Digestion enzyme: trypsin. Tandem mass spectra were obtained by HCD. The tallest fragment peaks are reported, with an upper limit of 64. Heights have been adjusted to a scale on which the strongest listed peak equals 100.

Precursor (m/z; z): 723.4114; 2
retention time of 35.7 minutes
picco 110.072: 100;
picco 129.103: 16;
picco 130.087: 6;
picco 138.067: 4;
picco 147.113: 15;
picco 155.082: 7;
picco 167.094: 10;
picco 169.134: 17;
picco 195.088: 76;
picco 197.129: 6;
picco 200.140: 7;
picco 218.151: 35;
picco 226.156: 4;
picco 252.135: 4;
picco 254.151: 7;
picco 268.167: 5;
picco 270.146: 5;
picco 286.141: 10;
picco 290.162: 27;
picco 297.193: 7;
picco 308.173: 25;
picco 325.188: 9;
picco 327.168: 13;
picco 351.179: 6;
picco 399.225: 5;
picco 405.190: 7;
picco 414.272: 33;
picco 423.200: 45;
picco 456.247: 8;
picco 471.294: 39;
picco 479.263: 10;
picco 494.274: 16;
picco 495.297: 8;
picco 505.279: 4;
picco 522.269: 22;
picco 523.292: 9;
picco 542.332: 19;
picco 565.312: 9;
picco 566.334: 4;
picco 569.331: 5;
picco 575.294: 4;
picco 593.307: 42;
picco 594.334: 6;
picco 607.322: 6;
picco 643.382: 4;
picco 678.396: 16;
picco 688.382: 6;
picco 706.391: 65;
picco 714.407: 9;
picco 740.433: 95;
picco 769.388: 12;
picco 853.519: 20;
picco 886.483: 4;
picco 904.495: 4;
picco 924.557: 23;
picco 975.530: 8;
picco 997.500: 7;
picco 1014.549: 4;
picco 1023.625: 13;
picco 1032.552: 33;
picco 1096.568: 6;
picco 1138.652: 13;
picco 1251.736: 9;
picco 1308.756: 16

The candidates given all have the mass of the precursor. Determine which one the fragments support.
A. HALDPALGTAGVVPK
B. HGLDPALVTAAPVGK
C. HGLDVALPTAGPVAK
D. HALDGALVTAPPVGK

(C)

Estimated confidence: almost certain, 99%
Peak annotations: 110.072 is imm(H) | 740.433 is y8 | 195.088 is b2 | 706.391 is b7 | 423.200 is b4 | 593.307 is b6 | 471.294 is y5 | 218.151 is y2 | 1032.552 is b11 | 414.272 is y4 | 290.162 is b3-H2O | 308.173 is b3 | 924.557 is y10 | 522.269 is b5 | 853.519 is y9 | 542.332 is y6 | 169.134 is internal-PV-CO | 129.103 is y1-H2O | 494.274 is a5 | 1308.756 is y14 | 678.396 is a7 | 147.113 is y1 | 1138.652 is y12 | 327.168 is internal-PTAG | 1023.625 is y11 | 286.141 is internal-GLD | 479.263 is b10-H2O^2+ | 167.094 is a2 | 523.292 is internal-PTAGPV | 1251.736 is y13 | 565.312 is b12^2+ | 325.188 is internal-AGPV | 714.407 is precursor-H2O^2+ | 975.530 is b10 | 200.140 is y2-H2O | 254.151 is internal-GPV | 155.082 is internal-GP | 405.190 is b4-H2O | 688.382 is b7-H2O | 130.087 is y1-NH3 | 197.129 is internal-PV | 399.225 is internal-LDVA | 268.167 is internal-PVA | 270.146 is internal-PTA | 252.135 is internal-PTA-H2O | 1014.549 is b11-H2O | 575.294 is b6-H2O | 904.495 is b9 | 886.483 is b9-H2O | 643.382 is y7